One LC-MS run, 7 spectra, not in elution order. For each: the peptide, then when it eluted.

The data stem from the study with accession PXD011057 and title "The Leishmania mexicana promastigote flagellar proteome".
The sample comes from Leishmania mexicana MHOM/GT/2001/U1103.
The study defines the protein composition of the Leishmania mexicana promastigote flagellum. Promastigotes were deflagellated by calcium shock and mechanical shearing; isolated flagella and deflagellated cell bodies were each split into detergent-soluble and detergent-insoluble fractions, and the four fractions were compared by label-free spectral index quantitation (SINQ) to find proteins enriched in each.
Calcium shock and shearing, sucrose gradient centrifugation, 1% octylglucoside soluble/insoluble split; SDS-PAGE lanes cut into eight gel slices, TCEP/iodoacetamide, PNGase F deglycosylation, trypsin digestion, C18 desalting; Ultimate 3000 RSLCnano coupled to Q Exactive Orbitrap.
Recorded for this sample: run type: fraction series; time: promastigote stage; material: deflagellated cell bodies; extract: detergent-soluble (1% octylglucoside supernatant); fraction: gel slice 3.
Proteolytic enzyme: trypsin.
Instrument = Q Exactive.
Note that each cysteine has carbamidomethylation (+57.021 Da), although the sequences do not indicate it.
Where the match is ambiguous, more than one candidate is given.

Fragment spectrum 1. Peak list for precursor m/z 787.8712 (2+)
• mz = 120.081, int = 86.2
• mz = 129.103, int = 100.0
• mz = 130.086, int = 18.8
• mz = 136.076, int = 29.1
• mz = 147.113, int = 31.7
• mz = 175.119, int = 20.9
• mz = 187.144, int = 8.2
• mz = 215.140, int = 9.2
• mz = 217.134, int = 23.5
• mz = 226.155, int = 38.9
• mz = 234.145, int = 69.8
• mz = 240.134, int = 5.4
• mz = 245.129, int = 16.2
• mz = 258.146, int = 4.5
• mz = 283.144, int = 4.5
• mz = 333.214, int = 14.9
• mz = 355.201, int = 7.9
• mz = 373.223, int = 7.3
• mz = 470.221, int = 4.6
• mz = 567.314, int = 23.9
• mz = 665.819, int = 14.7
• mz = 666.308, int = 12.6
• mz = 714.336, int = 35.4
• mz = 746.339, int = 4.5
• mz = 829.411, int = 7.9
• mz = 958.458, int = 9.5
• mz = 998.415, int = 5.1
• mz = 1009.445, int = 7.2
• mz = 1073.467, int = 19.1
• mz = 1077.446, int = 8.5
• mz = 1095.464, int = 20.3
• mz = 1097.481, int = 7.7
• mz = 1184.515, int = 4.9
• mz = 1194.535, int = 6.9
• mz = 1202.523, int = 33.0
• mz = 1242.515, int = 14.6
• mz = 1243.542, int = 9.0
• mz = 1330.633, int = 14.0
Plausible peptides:
- FPKEDEFDSFVSK: 99%
Interpreted peaks:
129.10,y1-H2O
120.08,immonium F
234.15,y2
226.16,internal PK
714.34,y12 2+
1202.52,y10
147.11,y1
567.31,y5
217.13,a2
1095.46,b9
1073.47,y9
130.09,y1-NH3
245.13,b2
333.21,y3
665.82,y11 2+
1242.52,b10
1330.63,y11
958.46,y8
1077.45,b9-H2O
355.20,internal PKE
829.41,y7
373.22,b3
240.13,internal KE-H2O
1184.52,y10-H2O
258.15,internal KE
746.34,b6
Elution time: 32.3 minutes

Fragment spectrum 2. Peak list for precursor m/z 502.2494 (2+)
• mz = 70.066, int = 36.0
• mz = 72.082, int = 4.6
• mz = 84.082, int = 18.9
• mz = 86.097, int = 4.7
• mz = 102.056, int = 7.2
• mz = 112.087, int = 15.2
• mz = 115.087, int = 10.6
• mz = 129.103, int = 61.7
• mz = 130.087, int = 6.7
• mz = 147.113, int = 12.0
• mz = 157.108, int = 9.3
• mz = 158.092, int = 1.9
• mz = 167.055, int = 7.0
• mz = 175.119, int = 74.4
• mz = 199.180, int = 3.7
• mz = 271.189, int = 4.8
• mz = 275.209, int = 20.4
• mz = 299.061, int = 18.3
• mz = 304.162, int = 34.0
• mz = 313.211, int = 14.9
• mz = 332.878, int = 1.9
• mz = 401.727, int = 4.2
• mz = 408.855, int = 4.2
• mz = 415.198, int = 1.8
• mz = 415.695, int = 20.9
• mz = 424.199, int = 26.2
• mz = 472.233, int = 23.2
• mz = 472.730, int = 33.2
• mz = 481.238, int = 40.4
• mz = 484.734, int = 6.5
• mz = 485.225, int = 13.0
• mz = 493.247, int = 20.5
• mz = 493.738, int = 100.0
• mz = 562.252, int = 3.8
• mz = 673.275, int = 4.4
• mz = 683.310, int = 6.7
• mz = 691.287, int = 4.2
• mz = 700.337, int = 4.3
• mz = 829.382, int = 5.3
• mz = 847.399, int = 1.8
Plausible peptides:
- RREEEER: 98%
Interpreted peaks:
493.74,p-NH3 2+
175.12,y1
304.16,y2
424.20,y6 2+
493.25,p-H2O 2+
112.09,immonium R-NH3
313.21,b2
157.11,y1-H2O
102.06,immonium E
683.31,b5-NH3
829.38,b6
673.28,y5-H2O
700.34,b5
691.29,y5
562.25,y4
158.09,y1-NH3
847.40,y6
415.20,b6 2+
Elution time: 14.9 minutes

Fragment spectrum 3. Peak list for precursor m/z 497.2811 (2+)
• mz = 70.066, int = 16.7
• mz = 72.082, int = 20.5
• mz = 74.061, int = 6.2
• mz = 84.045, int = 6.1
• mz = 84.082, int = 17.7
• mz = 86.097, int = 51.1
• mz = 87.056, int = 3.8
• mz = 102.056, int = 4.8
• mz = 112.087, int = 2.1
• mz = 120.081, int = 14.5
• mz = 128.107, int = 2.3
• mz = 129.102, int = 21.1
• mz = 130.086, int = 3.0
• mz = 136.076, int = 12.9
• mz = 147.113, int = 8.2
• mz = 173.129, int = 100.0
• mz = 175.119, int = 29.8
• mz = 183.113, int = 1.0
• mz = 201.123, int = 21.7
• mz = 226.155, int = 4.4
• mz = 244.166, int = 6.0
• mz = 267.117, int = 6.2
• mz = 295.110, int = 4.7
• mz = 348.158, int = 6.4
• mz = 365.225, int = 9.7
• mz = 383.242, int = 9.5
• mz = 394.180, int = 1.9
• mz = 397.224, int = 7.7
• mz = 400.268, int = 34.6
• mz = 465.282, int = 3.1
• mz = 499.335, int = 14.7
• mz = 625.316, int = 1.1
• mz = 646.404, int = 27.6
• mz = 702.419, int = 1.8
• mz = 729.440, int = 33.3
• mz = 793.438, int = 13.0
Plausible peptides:
- SIM(ox)FVPKR: 99%
Interpreted peaks:
173.13,a2
86.10,immonium L/I
400.27,y3
729.44,y6-CH4SO
175.12,y1
646.40,y5
201.12,b2
72.08,immonium V
84.08,immonium K-NH3
70.07,immonium P
499.34,y4
120.08,immonium F
793.44,y6
365.23,y6-CH4SO 2+
383.24,y3-NH3
397.22,y6 2+
348.16,b3
267.12,internal M(ox)F-CO
295.11,internal M(ox)F
226.16,internal PK
465.28,p-CH4SO 2+
112.09,immonium R-NH3
394.18,internal M(ox)FV
183.11,b2-H2O
Elution time: 25.4 minutes

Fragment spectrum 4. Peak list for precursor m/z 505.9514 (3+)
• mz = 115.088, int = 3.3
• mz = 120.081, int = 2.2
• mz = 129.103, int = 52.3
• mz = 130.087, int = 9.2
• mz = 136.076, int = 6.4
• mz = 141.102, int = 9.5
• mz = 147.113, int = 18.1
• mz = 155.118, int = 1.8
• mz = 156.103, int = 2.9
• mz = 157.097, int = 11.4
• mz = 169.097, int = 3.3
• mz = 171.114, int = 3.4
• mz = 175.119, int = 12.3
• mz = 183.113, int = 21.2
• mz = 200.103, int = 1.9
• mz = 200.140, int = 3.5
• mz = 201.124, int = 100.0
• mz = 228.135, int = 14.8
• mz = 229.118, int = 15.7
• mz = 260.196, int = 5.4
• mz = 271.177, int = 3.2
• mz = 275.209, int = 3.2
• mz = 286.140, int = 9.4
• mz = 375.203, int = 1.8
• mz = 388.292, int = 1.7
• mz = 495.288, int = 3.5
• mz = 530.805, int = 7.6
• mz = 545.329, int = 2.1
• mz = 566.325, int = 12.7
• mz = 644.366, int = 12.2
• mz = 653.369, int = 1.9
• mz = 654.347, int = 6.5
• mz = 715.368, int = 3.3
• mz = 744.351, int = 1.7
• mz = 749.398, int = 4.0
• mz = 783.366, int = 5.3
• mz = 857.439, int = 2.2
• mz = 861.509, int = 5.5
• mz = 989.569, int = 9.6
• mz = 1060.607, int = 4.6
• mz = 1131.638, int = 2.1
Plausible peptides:
- DLGVAAGASKEEIKK: 99%
Interpreted peaks:
201.12,a2
129.10,y1-H2O
147.11,y1
229.12,b2
228.14,internal GVA
566.33,y11 2+
644.37,y13 2+
157.10,internal GV
989.57,y9
286.14,b3
130.09,y1-NH3
530.81,y10 2+
861.51,y7
1060.61,y10
495.29,y9 2+
171.11,internal LG
275.21,y2
1131.64,y11
200.10,internal AAG
388.29,y3
Elution time: 23.6 minutes

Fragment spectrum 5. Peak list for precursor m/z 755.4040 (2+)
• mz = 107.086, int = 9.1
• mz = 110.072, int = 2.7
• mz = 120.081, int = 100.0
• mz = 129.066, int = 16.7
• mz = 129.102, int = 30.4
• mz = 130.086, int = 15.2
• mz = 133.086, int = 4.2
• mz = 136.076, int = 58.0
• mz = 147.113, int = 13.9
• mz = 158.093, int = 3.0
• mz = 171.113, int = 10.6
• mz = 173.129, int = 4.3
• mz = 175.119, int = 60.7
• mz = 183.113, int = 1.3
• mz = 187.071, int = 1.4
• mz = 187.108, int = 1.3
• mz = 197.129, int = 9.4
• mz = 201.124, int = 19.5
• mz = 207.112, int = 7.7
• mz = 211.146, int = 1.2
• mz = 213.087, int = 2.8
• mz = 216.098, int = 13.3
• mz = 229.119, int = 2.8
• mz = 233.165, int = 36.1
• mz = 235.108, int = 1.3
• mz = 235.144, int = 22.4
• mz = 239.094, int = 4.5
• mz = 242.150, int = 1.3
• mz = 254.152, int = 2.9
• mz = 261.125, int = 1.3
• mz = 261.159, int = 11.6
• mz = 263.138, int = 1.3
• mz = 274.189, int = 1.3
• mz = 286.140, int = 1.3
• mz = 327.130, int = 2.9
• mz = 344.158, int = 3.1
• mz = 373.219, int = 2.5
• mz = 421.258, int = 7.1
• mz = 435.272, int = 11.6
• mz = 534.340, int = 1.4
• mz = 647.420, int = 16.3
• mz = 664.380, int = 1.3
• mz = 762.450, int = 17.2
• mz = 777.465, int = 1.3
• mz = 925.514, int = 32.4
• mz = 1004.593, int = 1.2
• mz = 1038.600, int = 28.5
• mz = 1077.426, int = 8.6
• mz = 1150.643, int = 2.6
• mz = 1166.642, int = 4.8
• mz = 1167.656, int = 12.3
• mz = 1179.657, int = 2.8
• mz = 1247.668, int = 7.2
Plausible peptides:
- TNQQLYDIIFVR: 99%
Interpreted peaks:
120.08,immonium F
175.12,y1
136.08,immonium Y
233.17,internal IF-CO
925.51,y7
1038.60,y8
201.12,internal DI-CO
762.45,y6
647.42,y5
216.10,b2
261.16,internal IF
421.26,y3
344.16,b3
158.09,y1-NH3
327.13,b3-NH3
229.12,internal DI
373.22,y6-NH3 2+
534.34,y4
242.15,internal QL
274.19,y2
Elution time: 38.8 minutes

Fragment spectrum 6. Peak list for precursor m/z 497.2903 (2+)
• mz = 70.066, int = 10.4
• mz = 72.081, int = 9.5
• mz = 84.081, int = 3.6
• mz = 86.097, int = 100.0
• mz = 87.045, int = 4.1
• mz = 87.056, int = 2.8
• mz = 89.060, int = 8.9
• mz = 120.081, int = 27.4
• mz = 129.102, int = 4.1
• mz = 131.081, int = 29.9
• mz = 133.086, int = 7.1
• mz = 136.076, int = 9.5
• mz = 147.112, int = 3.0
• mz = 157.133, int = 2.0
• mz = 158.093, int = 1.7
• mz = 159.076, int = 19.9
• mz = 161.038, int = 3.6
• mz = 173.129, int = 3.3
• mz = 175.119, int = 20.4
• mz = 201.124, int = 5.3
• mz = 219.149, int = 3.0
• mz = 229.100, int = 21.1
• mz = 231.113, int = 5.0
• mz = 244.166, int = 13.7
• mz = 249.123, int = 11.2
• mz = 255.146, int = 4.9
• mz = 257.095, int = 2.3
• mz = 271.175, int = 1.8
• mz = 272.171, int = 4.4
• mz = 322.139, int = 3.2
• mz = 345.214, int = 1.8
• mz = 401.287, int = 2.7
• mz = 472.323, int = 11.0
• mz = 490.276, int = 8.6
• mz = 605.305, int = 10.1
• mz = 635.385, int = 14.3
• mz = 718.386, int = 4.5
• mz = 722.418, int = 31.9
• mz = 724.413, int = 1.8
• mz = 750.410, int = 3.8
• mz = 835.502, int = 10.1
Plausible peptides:
- SALSYALLR: 99%
Interpreted peaks:
86.10,immonium L/I
722.42,y6
131.08,a2
175.12,y1
159.08,b2
635.39,y5
244.17,a3
472.32,y4
835.50,y7
136.08,immonium Y
201.12,internal LS
173.13,internal LS-CO
322.14,internal SYA
401.29,y3
271.18,y2-NH3
158.09,y1-NH3
Elution time: 34.0 minutes

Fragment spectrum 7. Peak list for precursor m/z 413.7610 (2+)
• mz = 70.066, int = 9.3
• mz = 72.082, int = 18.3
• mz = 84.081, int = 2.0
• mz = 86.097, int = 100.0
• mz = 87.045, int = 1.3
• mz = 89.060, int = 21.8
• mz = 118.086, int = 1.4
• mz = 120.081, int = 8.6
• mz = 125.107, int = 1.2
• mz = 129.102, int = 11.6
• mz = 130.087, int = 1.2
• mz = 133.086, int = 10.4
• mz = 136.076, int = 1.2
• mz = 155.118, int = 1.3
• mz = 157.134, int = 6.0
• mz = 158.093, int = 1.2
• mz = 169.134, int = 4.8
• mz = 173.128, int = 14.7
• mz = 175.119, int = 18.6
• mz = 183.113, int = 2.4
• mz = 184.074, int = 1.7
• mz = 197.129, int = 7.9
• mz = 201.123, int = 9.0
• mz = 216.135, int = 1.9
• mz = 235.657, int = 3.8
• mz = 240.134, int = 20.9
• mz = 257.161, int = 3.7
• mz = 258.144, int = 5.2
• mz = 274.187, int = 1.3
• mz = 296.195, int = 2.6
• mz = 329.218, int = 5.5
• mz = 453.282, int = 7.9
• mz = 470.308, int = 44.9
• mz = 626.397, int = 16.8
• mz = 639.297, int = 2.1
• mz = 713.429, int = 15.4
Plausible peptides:
- LSGVPVVR: 99%
Interpreted peaks:
86.10,immonium L/I
470.31,y4
240.13,b3-H2O
175.12,y1
72.08,immonium V
626.40,y6
713.43,y7
173.13,a2
70.07,immonium P
201.12,b2
453.28,y4-NH3
197.13,internal VP
258.14,b3
169.13,internal VP-CO
235.66,y4 2+
257.16,y2-NH3
296.20,internal VPV
183.11,b2-H2O
274.19,y2
158.09,y1-NH3
Elution time: 26.9 minutes